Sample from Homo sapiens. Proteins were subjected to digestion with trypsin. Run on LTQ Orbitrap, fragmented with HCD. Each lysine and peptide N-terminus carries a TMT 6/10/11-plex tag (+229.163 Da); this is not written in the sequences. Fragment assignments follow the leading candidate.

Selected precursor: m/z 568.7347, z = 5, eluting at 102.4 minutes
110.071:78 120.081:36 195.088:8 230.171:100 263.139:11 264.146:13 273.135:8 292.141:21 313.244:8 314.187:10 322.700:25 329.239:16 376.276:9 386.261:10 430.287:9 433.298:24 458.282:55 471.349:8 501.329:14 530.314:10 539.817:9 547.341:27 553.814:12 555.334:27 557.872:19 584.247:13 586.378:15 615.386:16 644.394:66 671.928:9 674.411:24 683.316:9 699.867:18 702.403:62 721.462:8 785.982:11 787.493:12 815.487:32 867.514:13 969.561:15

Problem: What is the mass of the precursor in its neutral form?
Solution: Mass (neutral) 2838.637 Da, computed as (m/z − 1.00728) × 5.

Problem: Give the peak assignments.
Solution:
376.276 → y1 +K
433.298 → y2 +G
547.341 → y3 +N
644.394 → y4 +P
322.700 → y4 2+
501.329 → y5 2+ +K
557.872 → y6 2+ +L
615.386 → y7 2+ +D
671.928 → y8 2+ +L
721.462 → y9 2+ +V
785.982 → y10 2+ +E
867.514 → y11 2+ +Y
329.239 → b1 +V
458.282 → b2 +E
555.334 → b3 +P
702.403 → b4 +F
815.487 → b5 +L
969.561 → b7 +PG
553.814 → b8 2+ +H
699.867 → b10 2+ +YE
530.314 → y3-NH3
314.187 → y4-NH3 2+
430.287 → a2
674.411 → a4
787.493 → a5
195.088 → internal-GH
292.141 → internal-PGH
471.349 → internal-LK
584.247 → internal-PGHYE
586.378 → internal-DLK
683.316 → internal-PGHYEV
110.071 → immonium H
120.081 → immonium F
230.171 → cleaved tag

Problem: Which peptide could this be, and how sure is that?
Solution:
1. VEPFLPGHYEVLDLKPNGK, probability 0.99

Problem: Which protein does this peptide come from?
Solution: Asparagine synthetase [glutamine-hydrolyzing] (ASNS, P08243), residues 177 to 195.